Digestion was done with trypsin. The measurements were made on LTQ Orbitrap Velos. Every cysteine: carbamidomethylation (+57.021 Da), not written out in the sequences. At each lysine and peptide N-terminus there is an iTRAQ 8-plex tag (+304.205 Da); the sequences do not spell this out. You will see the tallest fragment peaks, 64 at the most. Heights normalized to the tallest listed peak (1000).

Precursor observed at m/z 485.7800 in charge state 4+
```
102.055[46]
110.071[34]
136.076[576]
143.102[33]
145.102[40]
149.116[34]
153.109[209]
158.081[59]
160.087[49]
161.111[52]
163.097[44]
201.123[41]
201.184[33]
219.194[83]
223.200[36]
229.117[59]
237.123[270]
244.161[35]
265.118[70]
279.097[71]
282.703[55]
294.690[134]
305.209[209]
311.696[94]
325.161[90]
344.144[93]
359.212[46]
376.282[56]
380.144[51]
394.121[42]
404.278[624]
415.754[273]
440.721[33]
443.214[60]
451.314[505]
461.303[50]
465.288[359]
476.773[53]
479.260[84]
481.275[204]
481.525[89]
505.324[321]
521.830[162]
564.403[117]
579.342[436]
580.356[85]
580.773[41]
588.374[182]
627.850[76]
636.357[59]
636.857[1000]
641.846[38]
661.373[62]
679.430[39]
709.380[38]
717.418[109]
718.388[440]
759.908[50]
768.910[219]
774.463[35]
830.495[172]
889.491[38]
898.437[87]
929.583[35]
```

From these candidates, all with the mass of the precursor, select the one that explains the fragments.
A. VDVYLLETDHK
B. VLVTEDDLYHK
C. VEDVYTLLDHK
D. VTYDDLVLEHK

Result: D, VTYDDLVLEHK. The counts of b and y ions that match are 5 for A, 5 for B, 7 for C and 17 for D.

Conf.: 99%
What each peak is:
y8²⁺	636.86
b1	404.28
imm Y	136.08
y1	451.31
y9²⁺	718.39
y7²⁺	579.34
y5²⁺	465.29
b2	505.32
y4²⁺	415.75
internal TY-CO	237.12
y10²⁺	768.91
whole tag	305.21
prec-H2O⁴⁺	481.28
y2	588.37
y4	830.50
y6²⁺	521.83
y2²⁺	294.69
y3	717.42
internal DDL	344.14
prec-NH3⁴⁺	481.53
b5	898.44
y9³⁺	479.26
y8-H2O²⁺	627.85
internal YD	279.10
internal TY	265.12
internal DDLV	443.21
internal DL	229.12
a1	376.28
internal TYD	380.14
y10-H2O²⁺	759.91
imm E	102.06
y3²⁺	359.21
internal YDD	394.12
internal DL-CO	201.12
y9-H2O²⁺	709.38
imm H	110.07